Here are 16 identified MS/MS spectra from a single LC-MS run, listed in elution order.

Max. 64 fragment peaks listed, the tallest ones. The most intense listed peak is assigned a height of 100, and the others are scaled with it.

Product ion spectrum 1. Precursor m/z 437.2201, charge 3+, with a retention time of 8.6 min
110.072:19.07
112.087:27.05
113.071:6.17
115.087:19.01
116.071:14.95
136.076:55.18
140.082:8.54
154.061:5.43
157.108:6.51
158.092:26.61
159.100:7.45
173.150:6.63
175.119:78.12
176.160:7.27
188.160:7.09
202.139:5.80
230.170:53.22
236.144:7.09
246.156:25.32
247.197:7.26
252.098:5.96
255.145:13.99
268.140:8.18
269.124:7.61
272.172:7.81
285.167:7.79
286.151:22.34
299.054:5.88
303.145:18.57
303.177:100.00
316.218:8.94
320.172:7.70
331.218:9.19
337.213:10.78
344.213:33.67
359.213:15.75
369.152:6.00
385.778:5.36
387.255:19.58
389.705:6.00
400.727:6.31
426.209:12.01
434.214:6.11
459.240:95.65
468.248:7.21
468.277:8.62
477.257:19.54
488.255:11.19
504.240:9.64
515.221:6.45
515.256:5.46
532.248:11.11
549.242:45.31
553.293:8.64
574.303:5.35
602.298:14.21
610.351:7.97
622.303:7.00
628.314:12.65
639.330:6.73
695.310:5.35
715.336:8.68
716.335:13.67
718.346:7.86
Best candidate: [TMT6plex]-NDYRNDQR - high
Ion assignments: 112.087 [immonium R-17]; 136.076 [immonium Y]; 157.108 [y1-18]; 158.092 [y1-17]; 175.119 [y1]; 230.170 [whole tag]; 285.167 [y2-18]; 286.151 [y2-17]; 303.177 [y2]; 316.218 [a1]; 320.172 [int(YR)]; 344.213 [b1]; 389.705 [b4^2]; 426.209 [y6^2]; 434.214 [int(YRN)]; 459.240 [b2]; 504.240 [b6^2]; 515.221 [y4-17]; 532.248 [y4]; 549.242 [int(DYRN)]; 622.303 [b3]

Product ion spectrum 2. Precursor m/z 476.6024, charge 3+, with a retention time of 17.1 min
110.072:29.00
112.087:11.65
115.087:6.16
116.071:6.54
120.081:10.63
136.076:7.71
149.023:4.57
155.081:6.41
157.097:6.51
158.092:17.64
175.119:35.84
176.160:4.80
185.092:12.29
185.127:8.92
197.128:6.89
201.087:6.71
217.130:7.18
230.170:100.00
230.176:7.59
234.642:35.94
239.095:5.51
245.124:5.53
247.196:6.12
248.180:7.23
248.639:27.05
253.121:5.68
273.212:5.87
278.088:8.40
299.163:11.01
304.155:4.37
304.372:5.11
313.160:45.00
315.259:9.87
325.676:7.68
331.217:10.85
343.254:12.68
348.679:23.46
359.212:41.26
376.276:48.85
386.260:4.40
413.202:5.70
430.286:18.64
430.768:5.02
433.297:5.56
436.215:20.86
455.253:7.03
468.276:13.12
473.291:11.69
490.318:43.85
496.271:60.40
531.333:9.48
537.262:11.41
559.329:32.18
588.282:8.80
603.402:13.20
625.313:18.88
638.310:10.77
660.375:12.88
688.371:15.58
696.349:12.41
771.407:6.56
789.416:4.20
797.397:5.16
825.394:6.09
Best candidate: [TMT6plex]-EHEAEINK[TMT6plex] - high
Ion assignments: 110.072 [immonium H]; 201.087 [int(EA)]; 230.170 [whole tag]; 248.639 [b2^2]; 304.155 [b3-18^2]; 313.160 [b3^2]; 331.217 [a1]; 348.679 [b4^2]; 359.212 [b1]; 376.276 [y1]; 413.202 [b5^2]; 468.276 [a2]; 473.291 [y2-17]; 490.318 [y2]; 496.271 [b2]; 603.402 [y3]; 625.313 [b3]; 696.349 [b4]; 797.397 [a5]; 825.394 [b5]

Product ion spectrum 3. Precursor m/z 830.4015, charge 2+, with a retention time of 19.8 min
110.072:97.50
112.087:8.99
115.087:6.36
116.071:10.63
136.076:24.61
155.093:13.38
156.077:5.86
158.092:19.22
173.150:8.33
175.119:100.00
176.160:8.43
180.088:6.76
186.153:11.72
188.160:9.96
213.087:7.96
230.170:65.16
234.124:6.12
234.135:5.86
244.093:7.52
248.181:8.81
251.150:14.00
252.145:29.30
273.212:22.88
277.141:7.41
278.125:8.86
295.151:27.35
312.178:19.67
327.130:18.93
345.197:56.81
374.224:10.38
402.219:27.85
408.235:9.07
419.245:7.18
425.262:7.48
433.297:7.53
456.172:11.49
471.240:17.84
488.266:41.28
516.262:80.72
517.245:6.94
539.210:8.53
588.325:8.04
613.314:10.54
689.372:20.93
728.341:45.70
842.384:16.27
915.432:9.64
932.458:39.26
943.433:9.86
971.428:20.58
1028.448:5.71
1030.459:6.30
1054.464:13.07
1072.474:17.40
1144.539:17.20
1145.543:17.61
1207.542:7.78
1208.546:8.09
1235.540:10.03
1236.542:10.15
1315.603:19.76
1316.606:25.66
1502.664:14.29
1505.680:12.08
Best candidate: [TMT6plex]-DGNPDNETYLHR - high
Ion assignments: 110.072 [immonium H]; 112.087 [immonium R-17]; 136.076 [immonium Y]; 158.092 [y1-17]; 175.119 [y1]; 213.087 [int(PD)]; 230.170 [whole tag]; 244.093 [int(NE)]; 251.150 [int(LH)]; 295.151 [y2-17]; 312.178 [y2]; 327.130 [int(NPD)]; 345.197 [b1]; 374.224 [a2]; 402.219 [b2]; 408.235 [y3-17]; 425.262 [y3]; 456.172 [int(PDNE)]; 488.266 [a3]; 516.262 [b3]; 588.325 [y4]; 613.314 [b4]; 689.372 [y5]; 728.341 [b5]; 842.384 [b6]; 915.432 [y7-17]; 932.458 [y7]; 943.433 [a7]; 971.428 [b7]; 1030.459 [y8-17]; 1054.464 [b8-18]; 1072.474 [b8]; 1144.539 [y9]; 1145.543 [y9+i]; 1207.542 [a9]; 1208.546 [a9+i]; 1235.540 [b9]; 1236.542 [b9+i]; 1315.603 [y11]; 1316.606 [y11+i]

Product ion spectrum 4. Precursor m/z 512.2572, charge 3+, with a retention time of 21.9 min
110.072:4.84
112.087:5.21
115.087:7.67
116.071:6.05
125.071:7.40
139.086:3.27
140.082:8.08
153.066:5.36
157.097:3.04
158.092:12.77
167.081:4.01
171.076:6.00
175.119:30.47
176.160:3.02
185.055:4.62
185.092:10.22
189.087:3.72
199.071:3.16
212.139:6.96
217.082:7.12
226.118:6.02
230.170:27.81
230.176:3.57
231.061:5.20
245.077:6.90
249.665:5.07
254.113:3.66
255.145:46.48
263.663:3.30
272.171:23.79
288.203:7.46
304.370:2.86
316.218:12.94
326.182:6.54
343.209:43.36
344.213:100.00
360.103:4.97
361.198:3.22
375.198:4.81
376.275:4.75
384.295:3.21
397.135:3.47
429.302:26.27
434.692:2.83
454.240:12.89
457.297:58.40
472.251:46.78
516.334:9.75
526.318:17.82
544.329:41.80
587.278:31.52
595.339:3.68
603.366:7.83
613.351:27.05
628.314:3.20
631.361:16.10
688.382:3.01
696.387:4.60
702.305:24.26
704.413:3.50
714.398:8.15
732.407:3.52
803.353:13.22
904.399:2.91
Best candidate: [TMT6plex]-NLSSTTDDEAPR - high
Ion assignments: 112.087 [immonium R-17]; 158.092 [y1-17]; 171.076 [int(ST-18)]; 175.119 [y1]; 189.087 [int(ST)]; 199.071 [int(TD-18)]; 217.082 [int(TD)]; 230.170 [whole tag]; 231.061 [int(DD)]; 245.077 [int(DE)]; 255.145 [y2-17]; 272.171 [y2]; 316.218 [a1]; 326.182 [y3-17]; 343.209 [y3]; 344.213 [b1]; 360.103 [int(DDE)]; 429.302 [a2]; 454.240 [y4-18]; 457.297 [b2]; 472.251 [y4]; 516.334 [a3]; 526.318 [b3-18]; 544.329 [b3]; 587.278 [y5]; 603.366 [a4]; 613.351 [b4-18]; 631.361 [b4]; 702.305 [y6]; 704.413 [a5]; 714.398 [b5-18]; 732.407 [b5]; 803.353 [y7]; 904.399 [y8]

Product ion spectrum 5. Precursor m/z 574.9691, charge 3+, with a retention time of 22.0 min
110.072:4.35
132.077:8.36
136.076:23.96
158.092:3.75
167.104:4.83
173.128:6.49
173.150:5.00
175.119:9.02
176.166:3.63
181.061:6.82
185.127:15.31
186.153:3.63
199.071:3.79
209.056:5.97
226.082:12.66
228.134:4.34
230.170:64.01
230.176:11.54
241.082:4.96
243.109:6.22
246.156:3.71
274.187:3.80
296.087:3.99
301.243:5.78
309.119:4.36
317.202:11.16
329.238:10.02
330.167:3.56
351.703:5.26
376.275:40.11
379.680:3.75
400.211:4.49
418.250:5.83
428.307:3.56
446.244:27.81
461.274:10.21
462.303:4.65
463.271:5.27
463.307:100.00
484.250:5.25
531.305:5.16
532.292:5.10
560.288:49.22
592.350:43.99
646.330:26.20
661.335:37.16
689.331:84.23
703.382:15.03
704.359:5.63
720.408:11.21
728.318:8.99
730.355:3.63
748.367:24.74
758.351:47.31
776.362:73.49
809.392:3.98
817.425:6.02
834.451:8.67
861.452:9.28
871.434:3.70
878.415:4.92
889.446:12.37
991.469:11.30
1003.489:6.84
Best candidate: [TMT6plex]-SENESLNQESK[TMT6plex] - high
Ion assignments: 228.134 [int(LN)]; 230.170 [whole tag]; 243.109 [int(NQ)]; 317.202 [b1]; 330.167 [int(ESL)]; 351.703 [y4-18^2]; 376.275 [y1]; 418.250 [a2]; 446.244 [b2]; 463.307 [y2]; 532.292 [a3]; 560.288 [b3]; 592.350 [y3]; 661.335 [a4]; 689.331 [b4]; 703.382 [y4-17]; 720.408 [y4]; 748.367 [a5]; 758.351 [b5-18]; 776.362 [b5]; 817.425 [y5-17]; 834.451 [y5]; 861.452 [a6]; 871.434 [b6-18]; 889.446 [b6]; 1003.489 [b7]

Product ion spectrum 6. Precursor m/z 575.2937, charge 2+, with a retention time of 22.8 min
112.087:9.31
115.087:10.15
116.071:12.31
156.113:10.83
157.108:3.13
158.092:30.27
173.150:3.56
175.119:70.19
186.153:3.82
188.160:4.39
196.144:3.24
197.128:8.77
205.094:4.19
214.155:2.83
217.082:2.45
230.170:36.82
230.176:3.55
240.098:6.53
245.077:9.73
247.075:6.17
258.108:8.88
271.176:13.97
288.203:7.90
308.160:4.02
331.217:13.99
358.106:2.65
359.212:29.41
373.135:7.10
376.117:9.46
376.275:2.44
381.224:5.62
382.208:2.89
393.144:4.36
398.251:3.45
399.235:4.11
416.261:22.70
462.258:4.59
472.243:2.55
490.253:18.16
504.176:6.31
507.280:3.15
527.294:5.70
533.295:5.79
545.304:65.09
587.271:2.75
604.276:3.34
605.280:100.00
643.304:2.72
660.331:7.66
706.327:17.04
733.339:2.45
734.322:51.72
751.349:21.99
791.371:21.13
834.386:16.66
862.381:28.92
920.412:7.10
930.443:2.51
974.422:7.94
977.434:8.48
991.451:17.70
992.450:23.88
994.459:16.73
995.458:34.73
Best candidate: [TMT6plex]-EMDEQIR - high
Ion assignments: 112.087 [immonium R-17]; 157.108 [y1-18]; 158.092 [y1-17]; 175.119 [y1]; 217.082 [int(DE-28)]; 230.170 [whole tag]; 240.098 [int(EQ-18)]; 245.077 [int(DE)]; 247.075 [int(MD)]; 258.108 [int(EQ)]; 271.176 [y2-17]; 288.203 [y2]; 331.217 [a1]; 358.106 [int(MDE-18)]; 359.212 [b1]; 373.135 [int(DEQ)]; 376.117 [int(MDE)]; 398.251 [y3-18]; 399.235 [y3-17]; 416.261 [y3]; 462.258 [a2]; 472.243 [b2-18]; 490.253 [b2]; 504.176 [int(MDEQ)]; 527.294 [y4-18]; 545.304 [y4]; 587.271 [b3-18]; 605.280 [b3]; 643.304 [y5-17]; 660.331 [y5]; 706.327 [a4]; 734.322 [b4]; 791.371 [y6]; 834.386 [a5]; 862.381 [b5]

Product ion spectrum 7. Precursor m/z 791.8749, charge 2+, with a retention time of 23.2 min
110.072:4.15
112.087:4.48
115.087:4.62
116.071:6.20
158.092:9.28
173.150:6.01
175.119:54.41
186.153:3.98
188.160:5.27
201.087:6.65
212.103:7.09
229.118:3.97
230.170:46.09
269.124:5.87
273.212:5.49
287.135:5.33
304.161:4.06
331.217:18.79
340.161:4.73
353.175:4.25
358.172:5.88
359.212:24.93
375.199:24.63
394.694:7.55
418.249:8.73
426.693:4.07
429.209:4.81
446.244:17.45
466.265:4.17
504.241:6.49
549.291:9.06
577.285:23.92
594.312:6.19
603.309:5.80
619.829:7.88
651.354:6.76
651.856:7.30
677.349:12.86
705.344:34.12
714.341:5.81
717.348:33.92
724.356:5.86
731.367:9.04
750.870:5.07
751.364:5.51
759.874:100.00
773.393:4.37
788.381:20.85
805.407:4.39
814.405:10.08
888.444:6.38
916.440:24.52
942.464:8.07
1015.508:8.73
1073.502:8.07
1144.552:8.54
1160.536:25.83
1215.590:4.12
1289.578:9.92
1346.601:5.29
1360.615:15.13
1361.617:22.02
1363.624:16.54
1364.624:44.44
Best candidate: [TMT6plex]-ESMQM[Oxidation]QVEAER - high
Ion assignments: 112.087 [immonium R-17]; 158.092 [y1-17]; 175.119 [y1]; 230.170 [whole tag]; 287.135 [y2-17]; 304.161 [y2]; 331.217 [a1]; 358.172 [y3-17]; 359.212 [b1]; 375.199 [y3]; 418.249 [a2]; 446.244 [b2]; 504.241 [y4]; 549.291 [a3]; 577.285 [b3]; 603.309 [y5]; 677.349 [a4]; 705.344 [b4]; 714.341 [y6-17]; 731.367 [y6]; 759.874 [parent-64^2]; 788.381 [b5-64]; 814.405 [y7-64]; 916.440 [b6-64]; 942.464 [y8-64]; 1015.508 [b7-64]; 1073.502 [y9-64]; 1144.552 [b8-64]; 1160.536 [y10-64]; 1215.590 [b9-64]

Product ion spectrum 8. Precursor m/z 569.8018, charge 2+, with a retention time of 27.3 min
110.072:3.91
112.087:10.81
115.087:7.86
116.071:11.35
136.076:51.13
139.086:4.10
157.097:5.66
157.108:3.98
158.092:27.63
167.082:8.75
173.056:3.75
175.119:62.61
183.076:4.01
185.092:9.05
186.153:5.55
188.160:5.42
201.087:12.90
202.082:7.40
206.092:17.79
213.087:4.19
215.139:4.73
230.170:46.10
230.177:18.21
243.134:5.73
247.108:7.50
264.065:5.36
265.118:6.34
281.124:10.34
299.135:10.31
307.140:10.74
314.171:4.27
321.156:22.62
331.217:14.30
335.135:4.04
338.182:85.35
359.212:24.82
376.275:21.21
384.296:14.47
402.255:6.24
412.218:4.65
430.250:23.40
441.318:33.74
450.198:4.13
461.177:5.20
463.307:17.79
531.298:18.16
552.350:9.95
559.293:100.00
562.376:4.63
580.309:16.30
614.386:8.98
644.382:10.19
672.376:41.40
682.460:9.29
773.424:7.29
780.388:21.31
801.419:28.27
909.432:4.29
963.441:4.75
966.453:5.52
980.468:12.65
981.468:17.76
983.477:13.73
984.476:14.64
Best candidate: [TMT6plex]-EAEIEYR - high
Ion assignments: 112.087 [immonium R-17]; 136.076 [immonium Y]; 157.108 [y1-18]; 158.092 [y1-17]; 175.119 [y1]; 183.076 [int(AE-18)]; 201.087 [int(AE)]; 215.139 [int(EI-28)]; 230.170 [whole tag]; 243.134 [int(EI)]; 314.171 [int(AEI)]; 321.156 [y2-17]; 331.217 [a1]; 338.182 [y2]; 359.212 [b1]; 402.255 [a2]; 430.250 [b2]; 450.198 [y3-17]; 531.298 [a3]; 559.293 [b3]; 580.309 [y4]; 644.382 [a4]; 672.376 [b4]; 773.424 [a5]; 780.388 [y6]; 801.419 [b5]

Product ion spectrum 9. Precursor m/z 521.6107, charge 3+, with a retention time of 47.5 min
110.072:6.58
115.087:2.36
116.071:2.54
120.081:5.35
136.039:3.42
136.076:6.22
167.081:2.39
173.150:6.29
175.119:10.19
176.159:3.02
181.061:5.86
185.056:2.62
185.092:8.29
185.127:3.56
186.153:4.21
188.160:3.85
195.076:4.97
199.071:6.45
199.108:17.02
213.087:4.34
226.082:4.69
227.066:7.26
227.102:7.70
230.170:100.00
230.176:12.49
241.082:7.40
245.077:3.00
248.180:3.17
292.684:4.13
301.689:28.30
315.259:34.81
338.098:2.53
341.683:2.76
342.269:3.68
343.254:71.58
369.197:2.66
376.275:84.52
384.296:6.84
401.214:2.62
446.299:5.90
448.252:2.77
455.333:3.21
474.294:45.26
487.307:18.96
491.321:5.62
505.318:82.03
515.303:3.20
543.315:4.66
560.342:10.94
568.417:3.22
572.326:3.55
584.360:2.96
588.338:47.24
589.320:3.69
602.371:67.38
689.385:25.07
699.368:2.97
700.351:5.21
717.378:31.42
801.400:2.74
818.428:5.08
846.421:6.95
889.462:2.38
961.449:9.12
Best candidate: [TMT6plex]-IMNEEDPEK[TMT6plex] - high
Ion assignments: 185.092 [int(DP-28)]; 199.108 [int(PE-28)]; 213.087 [int(DP)]; 227.066 [int(ED-18)]; 227.102 [int(PE)]; 230.170 [whole tag]; 245.077 [int(ED)]; 292.684 [y3-18^2]; 301.689 [y3^2]; 315.259 [a1]; 343.254 [b1]; 376.275 [y1]; 446.299 [a2]; 474.294 [b2]; 487.307 [y2-18]; 505.318 [y2]; 560.342 [a3]; 584.360 [y3-18]; 588.338 [b3]; 602.371 [y3]; 689.385 [a4]; 699.368 [b4-18]; 700.351 [b4-17]; 717.378 [b4]; 818.428 [a5]; 846.421 [b5]; 961.449 [b6]

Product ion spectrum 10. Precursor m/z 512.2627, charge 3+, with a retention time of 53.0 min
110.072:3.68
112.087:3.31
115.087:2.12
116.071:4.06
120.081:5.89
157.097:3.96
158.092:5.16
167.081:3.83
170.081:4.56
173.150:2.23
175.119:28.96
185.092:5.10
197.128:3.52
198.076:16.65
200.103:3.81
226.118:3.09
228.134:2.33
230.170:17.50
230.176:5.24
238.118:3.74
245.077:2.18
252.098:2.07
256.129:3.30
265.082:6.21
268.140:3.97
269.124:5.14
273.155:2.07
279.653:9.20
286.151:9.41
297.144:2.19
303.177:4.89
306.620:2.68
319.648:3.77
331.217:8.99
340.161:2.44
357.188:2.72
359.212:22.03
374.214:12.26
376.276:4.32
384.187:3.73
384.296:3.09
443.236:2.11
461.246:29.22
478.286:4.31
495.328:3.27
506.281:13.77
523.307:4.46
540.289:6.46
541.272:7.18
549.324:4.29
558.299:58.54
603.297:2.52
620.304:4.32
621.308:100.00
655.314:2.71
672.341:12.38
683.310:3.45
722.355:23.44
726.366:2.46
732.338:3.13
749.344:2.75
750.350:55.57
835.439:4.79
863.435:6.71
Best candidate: [TMT6plex]-EFDELNPSAQR - high
Ion assignments: 112.087 [immonium R-17]; 120.081 [immonium F]; 157.097 [int(PS-28)]; 158.092 [y1-17]; 167.081 [int(PS-18)]; 175.119 [y1]; 185.092 [int(PS)]; 200.103 [int(AQ)]; 228.134 [int(LN)]; 230.170 [whole tag]; 238.118 [int(PSA-18)]; 245.077 [int(DE)]; 256.129 [int(PSA)]; 279.653 [y5^2]; 286.151 [y2-17]; 303.177 [y2]; 331.217 [a1]; 357.188 [y3-17]; 359.212 [b1]; 374.214 [y3]; 384.187 [int(PSAQ)]; 443.236 [y4-18]; 461.246 [y4]; 478.286 [a2]; 506.281 [b2]; 540.289 [y5-18]; 541.272 [y5-17]; 558.299 [y5]; 603.297 [b3-18]; 621.308 [b3]; 655.314 [y6-17]; 672.341 [y6]; 722.355 [a4]; 732.338 [b4-18]; 750.350 [b4]; 835.439 [a5]; 863.435 [b5]

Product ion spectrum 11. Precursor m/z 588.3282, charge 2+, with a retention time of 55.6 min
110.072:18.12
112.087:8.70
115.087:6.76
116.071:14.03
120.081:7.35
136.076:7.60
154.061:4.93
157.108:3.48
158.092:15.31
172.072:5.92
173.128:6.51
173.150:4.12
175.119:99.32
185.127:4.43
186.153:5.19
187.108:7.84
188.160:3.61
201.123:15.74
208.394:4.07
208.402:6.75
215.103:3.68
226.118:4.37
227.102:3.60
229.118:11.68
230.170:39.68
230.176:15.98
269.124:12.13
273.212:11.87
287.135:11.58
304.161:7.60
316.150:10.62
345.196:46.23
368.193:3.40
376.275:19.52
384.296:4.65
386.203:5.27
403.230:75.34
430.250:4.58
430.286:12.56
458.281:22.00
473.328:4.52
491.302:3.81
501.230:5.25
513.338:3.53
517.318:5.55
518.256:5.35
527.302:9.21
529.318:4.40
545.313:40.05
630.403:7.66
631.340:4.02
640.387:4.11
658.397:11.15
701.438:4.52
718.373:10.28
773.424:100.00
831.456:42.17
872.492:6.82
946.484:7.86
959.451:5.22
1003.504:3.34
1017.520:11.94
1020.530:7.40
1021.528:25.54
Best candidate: [TMT6plex]-DISIDVER - high
Ion assignments: 112.087 [immonium R-17]; 157.108 [y1-18]; 158.092 [y1-17]; 173.128 [int(IS-28)]; 175.119 [y1]; 187.108 [int(DV-28)]; 201.123 [int(IS)]; 215.103 [int(DV)]; 229.118 [int(ID)]; 230.170 [whole tag]; 287.135 [y2-17]; 304.161 [y2]; 316.150 [int(SID)]; 345.196 [b1]; 386.203 [y3-17]; 403.230 [y3]; 430.286 [a2]; 458.281 [b2]; 501.230 [y4-17]; 517.318 [a3]; 518.256 [y4]; 527.302 [b3-18]; 545.313 [b3]; 630.403 [a4]; 631.340 [y5]; 640.387 [b4-18]; 658.397 [b4]; 718.373 [y6]; 773.424 [b5]; 831.456 [y7]; 872.492 [b6]

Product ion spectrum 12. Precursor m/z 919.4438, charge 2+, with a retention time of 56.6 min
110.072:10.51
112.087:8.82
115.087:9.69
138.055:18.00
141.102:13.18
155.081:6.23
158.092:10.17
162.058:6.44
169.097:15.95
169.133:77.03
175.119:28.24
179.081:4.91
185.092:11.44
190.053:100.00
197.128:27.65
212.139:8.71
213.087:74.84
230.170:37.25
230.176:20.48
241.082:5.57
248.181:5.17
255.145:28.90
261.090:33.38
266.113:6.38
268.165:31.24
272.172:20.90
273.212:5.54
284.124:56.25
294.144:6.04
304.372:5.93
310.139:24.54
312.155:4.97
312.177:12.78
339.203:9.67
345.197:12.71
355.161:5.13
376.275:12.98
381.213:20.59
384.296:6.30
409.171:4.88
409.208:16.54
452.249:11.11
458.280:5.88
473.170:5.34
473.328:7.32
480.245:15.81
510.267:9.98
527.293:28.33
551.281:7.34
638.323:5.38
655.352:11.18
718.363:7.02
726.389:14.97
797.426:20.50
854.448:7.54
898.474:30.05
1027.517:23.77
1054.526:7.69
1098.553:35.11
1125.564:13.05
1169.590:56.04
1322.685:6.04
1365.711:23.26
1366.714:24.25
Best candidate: [Acetyl]-M[Oxidation]APDPVAAETAAQGPTPR - high
Ion assignments: 112.087 [immonium R-17]; 141.102 [int(AP-28)]; 155.081 [int(GP)]; 158.092 [y1-17]; 162.058 [a1]; 169.097 [int(AP)]; 169.133 [int(PV-28)]; 175.119 [y1]; 185.092 [int(PD-28)]; 190.053 [b1]; 197.128 [int(PV)]; 213.087 [int(PD)]; 255.145 [y2-17]; 261.090 [b2]; 268.165 [int(PVA)]; 272.172 [y2]; 284.124 [int(APD)]; 294.144 [b3-64]; 310.139 [int(PDP)]; 312.155 [int(DPV)]; 339.203 [int(PVAA)]; 409.171 [b4-64]; 409.208 [int(PDPV)]; 473.170 [b4]; 480.245 [int(PDPVA)]; 510.267 [y5-17]; 527.293 [y5]; 551.281 [int(PDPVAA)]; 638.323 [y6-17]; 655.352 [y6]; 726.389 [y7]; 797.426 [y8]; 898.474 [y9]; 1027.517 [y10]; 1098.553 [y11]; 1169.590 [y12]; 1365.711 [y14]; 1366.714 [y14+i]

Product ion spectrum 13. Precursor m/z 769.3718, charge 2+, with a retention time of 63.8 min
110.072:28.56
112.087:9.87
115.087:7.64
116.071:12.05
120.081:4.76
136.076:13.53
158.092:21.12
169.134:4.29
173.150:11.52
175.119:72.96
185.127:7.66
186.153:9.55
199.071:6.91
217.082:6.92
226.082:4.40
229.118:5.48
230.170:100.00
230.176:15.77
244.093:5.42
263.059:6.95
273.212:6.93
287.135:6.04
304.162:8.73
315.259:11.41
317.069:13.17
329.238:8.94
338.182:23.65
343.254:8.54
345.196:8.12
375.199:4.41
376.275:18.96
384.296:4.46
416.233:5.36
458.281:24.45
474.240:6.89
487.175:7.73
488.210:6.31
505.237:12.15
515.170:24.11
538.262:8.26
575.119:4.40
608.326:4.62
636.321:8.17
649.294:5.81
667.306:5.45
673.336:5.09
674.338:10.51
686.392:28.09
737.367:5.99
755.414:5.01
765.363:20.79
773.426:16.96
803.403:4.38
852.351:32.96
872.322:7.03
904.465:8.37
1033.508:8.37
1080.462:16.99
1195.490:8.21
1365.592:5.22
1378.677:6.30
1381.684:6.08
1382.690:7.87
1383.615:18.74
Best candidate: [TMT6plex]-IDLDSMENSER - high
Ion assignments: 112.087 [immonium R-17]; 158.092 [y1-17]; 175.119 [y1]; 230.170 [whole tag]; 287.135 [y2-17]; 304.162 [y2]; 315.259 [a1]; 343.254 [b1]; 458.281 [b2]; 488.210 [y4-17]; 505.237 [y4]; 686.392 [b4]; 755.414 [b5-18]; 773.426 [b5]; 852.351 [y7]; 904.465 [b6]; 1033.508 [b7]; 1080.462 [y9]; 1195.490 [y10]

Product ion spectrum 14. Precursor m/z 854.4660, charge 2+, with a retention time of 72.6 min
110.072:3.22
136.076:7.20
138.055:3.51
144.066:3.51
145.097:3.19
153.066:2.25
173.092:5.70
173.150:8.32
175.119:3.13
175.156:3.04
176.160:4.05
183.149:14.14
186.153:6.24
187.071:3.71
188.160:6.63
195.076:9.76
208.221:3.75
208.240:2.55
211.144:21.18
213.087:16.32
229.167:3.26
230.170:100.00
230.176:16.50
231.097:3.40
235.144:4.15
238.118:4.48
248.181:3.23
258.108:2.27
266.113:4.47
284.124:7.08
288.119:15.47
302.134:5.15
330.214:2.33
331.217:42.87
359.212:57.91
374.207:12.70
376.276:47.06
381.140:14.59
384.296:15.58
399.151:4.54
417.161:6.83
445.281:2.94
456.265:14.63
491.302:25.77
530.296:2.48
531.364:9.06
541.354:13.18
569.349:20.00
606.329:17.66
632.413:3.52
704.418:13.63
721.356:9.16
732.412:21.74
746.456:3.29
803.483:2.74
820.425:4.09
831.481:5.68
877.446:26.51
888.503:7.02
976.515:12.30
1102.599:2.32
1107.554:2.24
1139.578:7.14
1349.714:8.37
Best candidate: [TMT6plex]-EPLYVGVDDDK[TMT6plex] - high
Ion assignments: 136.076 [immonium Y]; 183.149 [int(PL-28)]; 211.144 [int(PL)]; 230.170 [whole tag]; 331.217 [a1]; 359.212 [b1]; 374.207 [int(PLY)]; 376.276 [y1]; 456.265 [b2]; 491.302 [y2]; 530.296 [int(PLYVG)]; 541.354 [a3]; 569.349 [b3]; 606.329 [y3]; 704.418 [a4]; 721.356 [y4]; 732.412 [b4]; 803.483 [a5]; 820.425 [y5]; 831.481 [b5]; 877.446 [y6]; 888.503 [b6]; 976.515 [y7]; 1102.599 [b8]; 1139.578 [y8]; 1349.714 [y10]

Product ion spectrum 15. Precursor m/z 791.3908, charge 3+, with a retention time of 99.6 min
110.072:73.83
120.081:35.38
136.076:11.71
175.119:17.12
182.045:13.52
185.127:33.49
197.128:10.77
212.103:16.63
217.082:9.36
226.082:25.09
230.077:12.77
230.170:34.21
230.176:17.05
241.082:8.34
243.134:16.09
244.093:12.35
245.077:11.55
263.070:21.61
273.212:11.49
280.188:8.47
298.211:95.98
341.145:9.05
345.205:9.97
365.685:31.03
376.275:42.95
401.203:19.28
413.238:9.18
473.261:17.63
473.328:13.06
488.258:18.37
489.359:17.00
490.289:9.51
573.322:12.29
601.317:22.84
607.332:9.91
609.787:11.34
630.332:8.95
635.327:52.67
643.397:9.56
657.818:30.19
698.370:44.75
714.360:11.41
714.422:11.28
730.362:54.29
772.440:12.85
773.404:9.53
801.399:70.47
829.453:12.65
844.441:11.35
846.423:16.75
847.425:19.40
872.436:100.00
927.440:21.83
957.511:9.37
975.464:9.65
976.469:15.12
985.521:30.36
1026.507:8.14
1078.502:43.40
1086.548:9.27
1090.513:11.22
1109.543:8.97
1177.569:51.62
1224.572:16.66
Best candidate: [TMT6plex]-NTQNDFEVHIVQVENDEI - fairly high
Ion assignments: 110.072 [immonium H]; 120.081 [immonium F]; 230.170 [whole tag]; 243.134 [y2-18]; 573.322 [b3]; 657.818 [b9^2]; 714.360 [b10^2]; 927.440 [y8-18]; 1078.502 [b7]; 1177.569 [b8]

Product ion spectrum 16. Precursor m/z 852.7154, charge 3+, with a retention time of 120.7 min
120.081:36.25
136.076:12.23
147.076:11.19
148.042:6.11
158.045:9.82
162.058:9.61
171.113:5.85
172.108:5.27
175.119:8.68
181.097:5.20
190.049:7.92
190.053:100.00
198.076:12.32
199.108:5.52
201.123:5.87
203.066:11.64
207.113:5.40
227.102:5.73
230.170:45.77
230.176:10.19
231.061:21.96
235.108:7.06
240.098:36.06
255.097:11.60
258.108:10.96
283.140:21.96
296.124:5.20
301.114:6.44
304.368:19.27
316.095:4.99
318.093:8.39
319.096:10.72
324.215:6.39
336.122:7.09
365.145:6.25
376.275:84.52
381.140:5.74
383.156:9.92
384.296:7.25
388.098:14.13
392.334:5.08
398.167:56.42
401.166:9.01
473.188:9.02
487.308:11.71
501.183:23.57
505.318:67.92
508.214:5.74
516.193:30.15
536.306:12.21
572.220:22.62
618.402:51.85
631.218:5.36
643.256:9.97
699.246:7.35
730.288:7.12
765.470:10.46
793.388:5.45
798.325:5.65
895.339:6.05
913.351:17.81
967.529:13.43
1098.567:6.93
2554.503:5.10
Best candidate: [Acetyl]-M[Oxidation]EQPGQDPTSDDVMDSFLEK[TMT6plex] - fairly high
Ion assignments: 120.081 [immonium F]; 162.058 [a1]; 190.053 [b1]; 230.170 [whole tag]; 255.097 [b2-64]; 283.140 [int(QPG)]; 301.114 [int(GQD)]; 318.093 [int(SDD)]; 319.096 [b2]; 376.275 [y1]; 383.156 [b3-64]; 398.167 [int(PGQD)]; 401.166 [int(DPTS)]; 487.308 [y2-18]; 505.318 [y2]; 516.193 [int(PTSDD)]; 618.402 [y3]; 765.470 [y4]; 967.529 [y6]; 1098.567 [y7]

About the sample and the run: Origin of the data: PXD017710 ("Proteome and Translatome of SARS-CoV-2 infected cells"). Material from Homo sapiens was analysed. Digestion: trypsin. Mass spectrometer Q Exactive HF, fragmentation HCD.